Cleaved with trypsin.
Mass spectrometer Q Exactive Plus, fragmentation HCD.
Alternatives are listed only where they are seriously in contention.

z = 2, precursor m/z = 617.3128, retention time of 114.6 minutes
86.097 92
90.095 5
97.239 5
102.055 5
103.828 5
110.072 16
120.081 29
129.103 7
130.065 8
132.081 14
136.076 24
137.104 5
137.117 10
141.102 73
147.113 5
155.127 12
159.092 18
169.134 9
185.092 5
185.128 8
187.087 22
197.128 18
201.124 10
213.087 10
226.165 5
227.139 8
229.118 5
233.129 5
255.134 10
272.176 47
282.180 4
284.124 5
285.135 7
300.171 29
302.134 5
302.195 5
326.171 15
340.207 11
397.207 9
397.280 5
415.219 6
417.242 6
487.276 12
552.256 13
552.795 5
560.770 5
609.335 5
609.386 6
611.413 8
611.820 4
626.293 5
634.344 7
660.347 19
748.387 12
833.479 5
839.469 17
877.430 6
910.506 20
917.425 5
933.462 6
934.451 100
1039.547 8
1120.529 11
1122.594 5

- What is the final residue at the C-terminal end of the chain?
  Lysine, symbol K.

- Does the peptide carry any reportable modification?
  Yes, as follows: a heavy SILAC label on K10.

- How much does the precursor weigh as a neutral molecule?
  Take the m/z, subtract 1.00728, multiply what remains by 2, and you get 1232.611 Da.

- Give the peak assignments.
  - 155.127: y(1) +K(+8)
- 226.165: y(2) +A
- 340.207: y(3) +N
- 487.276: y(4) +F
- 634.344: y(5) +F
- 748.387: y(6) +N
- 877.430: y(7) +E
- 934.451: y(8) +G
- 1120.529: y(9) +W
- 560.770: y(9)++
- 300.171: b(2) +LW
- 137.117: y(1)-H2O
- 917.425: y(8)-NH3
- 552.256: y(9)-NH3++
- 272.176: a(2)
- 86.097: L/I immonium
- 102.055: E immonium
- 120.081: F immonium
- 159.092: W immonium

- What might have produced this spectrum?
  LWGENFFNAK(+8) [99%]

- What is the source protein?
  Eukaryotic translation elongation factor 2 (eEF2, P13060), residues 250 to 259.

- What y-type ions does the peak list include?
  y1, y2, y3, y4, y5, y6, y7, y8 and y9.

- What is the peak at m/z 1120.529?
  The peak at m/z 1120.529 is assigned to y(9), which represents the last 9 residues (WGENFFNAK), charge 1+.